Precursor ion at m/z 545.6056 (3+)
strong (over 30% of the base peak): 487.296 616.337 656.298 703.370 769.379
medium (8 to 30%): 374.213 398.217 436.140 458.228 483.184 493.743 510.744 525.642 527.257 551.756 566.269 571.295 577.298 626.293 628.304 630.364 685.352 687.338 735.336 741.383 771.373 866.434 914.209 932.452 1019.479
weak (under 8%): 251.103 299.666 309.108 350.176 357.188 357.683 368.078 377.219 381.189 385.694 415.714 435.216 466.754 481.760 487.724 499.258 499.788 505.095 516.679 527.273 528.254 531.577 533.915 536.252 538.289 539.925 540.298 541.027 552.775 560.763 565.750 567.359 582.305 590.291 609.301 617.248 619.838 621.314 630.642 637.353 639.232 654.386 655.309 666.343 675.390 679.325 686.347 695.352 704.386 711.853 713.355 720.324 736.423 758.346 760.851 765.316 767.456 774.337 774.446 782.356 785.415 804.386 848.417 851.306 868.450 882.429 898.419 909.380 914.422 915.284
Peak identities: 251.103 is int(YS), 299.666 is y_5-H2O++, 357.188 is y_3-NH3+, 374.213 is y_3+, 381.189 is b_3-NH3+, 398.217 is b_3+, 487.296 is y_4+, 499.258 is a_4+, 527.257 is b_4+, 539.925 is precursor-NH3+++, 565.750 is b_9-H2O++, 616.337 is y_5+, 628.304 is a_5+, 656.298 is b_5+, 685.352 is y_6-H2O+, 686.347 is y_6-NH3+, 703.370 is y_6+, 741.383 is a_6+, 769.379 is b_6+, 848.417 is y_7-H2O+, 866.434 is y_7+, 914.422 is b_7-H2O+, 932.452 is b_7+, 1019.479 is b_8+
Assignment: (+42.01)-ARQEELYSELQAR
Estimated probability: 60%
Other contenders: another sequence or form (40%)

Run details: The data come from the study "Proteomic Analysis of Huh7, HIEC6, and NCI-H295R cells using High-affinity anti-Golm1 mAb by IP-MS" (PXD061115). Species of origin: Homo sapiens. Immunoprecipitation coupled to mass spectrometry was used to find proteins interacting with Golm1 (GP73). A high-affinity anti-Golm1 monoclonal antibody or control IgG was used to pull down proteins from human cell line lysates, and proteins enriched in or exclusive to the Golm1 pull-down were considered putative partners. Conditions of this sample: strain: HIEC-6; treatment: control IgG pull-down; extract: immunoprecipitation. Proteins were digested with trypsin. Spectrometer: Bruker Daltonics timsTOF series.